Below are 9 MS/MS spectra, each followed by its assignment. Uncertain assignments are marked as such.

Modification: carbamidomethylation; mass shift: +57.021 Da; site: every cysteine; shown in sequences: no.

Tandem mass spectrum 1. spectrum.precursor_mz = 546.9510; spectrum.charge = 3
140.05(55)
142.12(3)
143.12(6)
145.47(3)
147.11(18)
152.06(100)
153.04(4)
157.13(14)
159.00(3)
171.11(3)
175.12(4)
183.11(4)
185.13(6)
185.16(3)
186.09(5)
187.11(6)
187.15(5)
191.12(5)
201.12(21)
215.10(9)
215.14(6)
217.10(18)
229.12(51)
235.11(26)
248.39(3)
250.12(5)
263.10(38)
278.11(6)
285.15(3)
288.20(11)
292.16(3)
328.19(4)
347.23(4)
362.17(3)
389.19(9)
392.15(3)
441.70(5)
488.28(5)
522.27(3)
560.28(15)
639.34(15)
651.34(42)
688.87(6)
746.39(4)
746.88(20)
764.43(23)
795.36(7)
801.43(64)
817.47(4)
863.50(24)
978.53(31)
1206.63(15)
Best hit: FDVANYKPEEVTVK
Est. probability: 99%
Matched intensity: 27%
Protein match: SHSP domain-containing protein (hsp-25, Q17849)
Fragment matches: 801.43 y7, 263.10 b2, 235.11 a2, 147.11 y1, 1206.63 y10, 639.34 y11^2, 688.87 y12^2, 215.14 y4-NH3^2, 347.23 y3, 746.39 y13^2, 285.15 int. VAN, 362.17 b3

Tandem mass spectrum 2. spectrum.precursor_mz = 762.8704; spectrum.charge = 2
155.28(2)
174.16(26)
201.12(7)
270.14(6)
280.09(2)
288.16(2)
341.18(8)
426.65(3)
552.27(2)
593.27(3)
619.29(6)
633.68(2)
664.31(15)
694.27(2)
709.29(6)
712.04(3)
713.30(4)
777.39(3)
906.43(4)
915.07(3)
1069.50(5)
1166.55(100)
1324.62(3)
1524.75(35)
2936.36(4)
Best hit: LSSAPYEIASMAER
Est. probability: 99%
Matched intensity: 63%
Protein match: Rap guanine nucleotide exchange factor (pxf-1, G5EDB9)
Fragment matches: 1166.55 y10, 664.31 y6, 341.18 b4-H2O, 201.12 b2, 619.29 y11^2, 270.14 b3-H2O, 1069.50 y9, 906.43 y8, 777.39 y7, 1324.62 y12, 593.27 y5, 288.16 b3

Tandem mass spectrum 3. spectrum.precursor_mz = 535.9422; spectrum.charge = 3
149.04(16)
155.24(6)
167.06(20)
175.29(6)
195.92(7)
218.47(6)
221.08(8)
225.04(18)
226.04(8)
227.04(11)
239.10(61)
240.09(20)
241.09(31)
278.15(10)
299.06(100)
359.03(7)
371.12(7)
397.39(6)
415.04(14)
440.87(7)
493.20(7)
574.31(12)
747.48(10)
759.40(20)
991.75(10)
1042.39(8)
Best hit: EEYAQLIGQAENIK
Est. probability: 60%
Lower-ranked matches: none of these, 40%
Fragment matches: 759.40 y7, 574.31 y5, 493.20 b4

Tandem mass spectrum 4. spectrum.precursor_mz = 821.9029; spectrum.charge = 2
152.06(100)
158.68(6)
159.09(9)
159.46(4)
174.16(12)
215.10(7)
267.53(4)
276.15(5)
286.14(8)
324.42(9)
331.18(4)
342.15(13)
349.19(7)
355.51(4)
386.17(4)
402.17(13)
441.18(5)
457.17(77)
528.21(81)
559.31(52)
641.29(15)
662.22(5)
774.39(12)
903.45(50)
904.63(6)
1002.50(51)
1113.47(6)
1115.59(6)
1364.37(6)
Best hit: (pyro)-QMVDALVESQPSVEK
Est. probability: 99%
Matched intensity: 65%
Fragment matches: 528.21 b5, 457.17 b4, 559.31 y5, 1002.50 y9, 903.45 y8, 641.29 b6, 342.15 b3, 774.39 y7, 286.14 int. VDA, 215.10 int. VD, 1115.59 y10, 276.15 y2

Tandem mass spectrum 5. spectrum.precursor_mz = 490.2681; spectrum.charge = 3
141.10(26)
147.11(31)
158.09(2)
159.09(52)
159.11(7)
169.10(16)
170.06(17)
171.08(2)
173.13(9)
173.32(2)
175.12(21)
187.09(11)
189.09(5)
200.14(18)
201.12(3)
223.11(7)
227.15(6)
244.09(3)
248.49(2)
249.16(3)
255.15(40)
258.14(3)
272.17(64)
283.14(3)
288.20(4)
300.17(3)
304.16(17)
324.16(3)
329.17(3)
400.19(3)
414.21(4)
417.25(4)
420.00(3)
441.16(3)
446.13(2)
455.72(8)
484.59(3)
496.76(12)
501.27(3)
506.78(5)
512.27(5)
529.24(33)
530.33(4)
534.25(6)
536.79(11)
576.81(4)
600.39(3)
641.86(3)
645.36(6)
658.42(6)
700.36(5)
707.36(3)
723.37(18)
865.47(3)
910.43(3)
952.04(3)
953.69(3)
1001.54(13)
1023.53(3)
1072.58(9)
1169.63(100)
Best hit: WLPANEDRLNLK
Est. probability: 90%
Matched intensity: 50%
Protein match: VWFD domain-containing protein (CELE_F58D2.2, Q9XVM2)
Fragment matches: 1169.63 y10, 272.17 a2, 159.09 imm. W, 147.11 y1, 141.10 int. PA-CO, 169.10 int. PA, 1001.54 y8, 536.79 y9^2, 1072.58 y9, 576.81 y10-NH3^2, 484.59 precursor-NH3^3, 641.86 y11^2, 244.09 int. NE, 501.27 y8^2, 300.17 b2

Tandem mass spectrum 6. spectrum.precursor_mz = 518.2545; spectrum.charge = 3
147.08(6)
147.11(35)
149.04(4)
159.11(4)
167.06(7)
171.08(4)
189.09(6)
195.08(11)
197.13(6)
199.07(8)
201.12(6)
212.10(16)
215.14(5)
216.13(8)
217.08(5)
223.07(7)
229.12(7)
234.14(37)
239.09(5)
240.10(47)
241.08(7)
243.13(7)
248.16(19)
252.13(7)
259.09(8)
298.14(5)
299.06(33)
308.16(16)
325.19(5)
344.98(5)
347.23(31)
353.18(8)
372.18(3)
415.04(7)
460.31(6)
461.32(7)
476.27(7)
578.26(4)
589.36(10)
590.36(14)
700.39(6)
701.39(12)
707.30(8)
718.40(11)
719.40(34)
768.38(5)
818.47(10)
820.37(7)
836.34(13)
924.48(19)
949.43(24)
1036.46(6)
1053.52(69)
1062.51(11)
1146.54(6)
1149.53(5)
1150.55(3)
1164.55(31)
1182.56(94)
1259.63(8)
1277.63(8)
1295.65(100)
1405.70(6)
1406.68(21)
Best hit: EQLEERYEELSK
Est. probability: 99%
Matched intensity: 59%
Protein match: Acetyl-CoA carboxylase (pod-2, H2L0M0)
Fragment matches: 1295.65 y10, 1182.56 y9, 1053.52 y8, 240.10 b2-H2O, 234.14 y2, 147.11 y1, 1164.55 y9-H2O, 347.23 y3, 1406.68 y11-NH3, 924.48 y7, 216.13 y2-H2O, 259.09 int. EE, 1277.63 y10-H2O, 353.18 b3-H2O, 243.13 int. LE, 241.08 b2-NH3, 476.27 y4, 1405.70 y11-H2O, 201.12 int. LS, 768.38 y6, 215.14 int. LE-CO, 578.26 int. EERY, 372.18 int. LEE

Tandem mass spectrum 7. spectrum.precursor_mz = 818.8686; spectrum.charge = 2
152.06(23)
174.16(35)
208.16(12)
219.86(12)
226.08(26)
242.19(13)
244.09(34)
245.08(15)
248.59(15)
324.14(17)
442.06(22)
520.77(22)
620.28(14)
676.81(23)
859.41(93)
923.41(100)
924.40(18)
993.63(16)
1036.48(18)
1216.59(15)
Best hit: ENIDEIGM(ox)VCVGER
Est. probability: 90%
Matched intensity: 52%
Protein match: Probable ATP-dependent RNA helicase DDX52 (ddx-52, Q21736)
Fragment matches: 923.41 y8, 859.41 y8-CH4SO, 244.09 b2, 226.08 b2-H2O, 1036.48 y9, 620.28 y5

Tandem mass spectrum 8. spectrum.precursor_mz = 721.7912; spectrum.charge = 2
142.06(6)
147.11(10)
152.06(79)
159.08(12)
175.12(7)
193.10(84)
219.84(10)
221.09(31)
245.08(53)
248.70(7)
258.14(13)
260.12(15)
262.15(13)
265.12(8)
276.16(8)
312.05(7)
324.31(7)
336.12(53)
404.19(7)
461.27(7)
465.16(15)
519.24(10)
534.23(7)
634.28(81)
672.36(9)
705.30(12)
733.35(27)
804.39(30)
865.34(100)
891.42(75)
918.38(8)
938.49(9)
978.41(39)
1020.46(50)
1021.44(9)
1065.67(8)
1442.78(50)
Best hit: GYDEICADQDEK
Est. probability: 99%
Matched intensity: 52%
Protein match: Mediator of RNA polymerase II transcription subunit 13 (let-19, Q93442)
Fragment matches: 865.34 y7, 193.10 a2, 634.28 y5, 245.08 int. DE, 336.12 b3, 978.41 y8, 221.09 b2, 465.16 b4, 258.14 y2-H2O, 705.30 y6, 147.11 y1, 519.24 y4, 276.16 y2

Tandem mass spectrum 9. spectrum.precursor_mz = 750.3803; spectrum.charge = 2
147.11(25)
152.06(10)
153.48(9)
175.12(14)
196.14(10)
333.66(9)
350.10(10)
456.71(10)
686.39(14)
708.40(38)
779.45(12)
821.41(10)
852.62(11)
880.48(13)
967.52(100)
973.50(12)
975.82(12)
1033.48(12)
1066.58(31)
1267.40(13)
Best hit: MSGSAVSTAPDHLVK
Est. probability: 90%
Matched intensity: 58%
Protein match: Serine/threonine-protein kinase spk-1 (spk-1, Q03563)
Fragment matches: 967.52 y9, 708.40 y6, 1066.58 y10, 147.11 y1, 880.48 y8, 779.45 y7

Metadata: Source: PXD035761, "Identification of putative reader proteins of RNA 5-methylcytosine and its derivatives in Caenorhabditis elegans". organism=Caenorhabditis elegans. Protease used: trypsin. Source instrument: Q Exactive. Processing: isotope clusters collapsed and converted to charge 1; other peaks left as measured.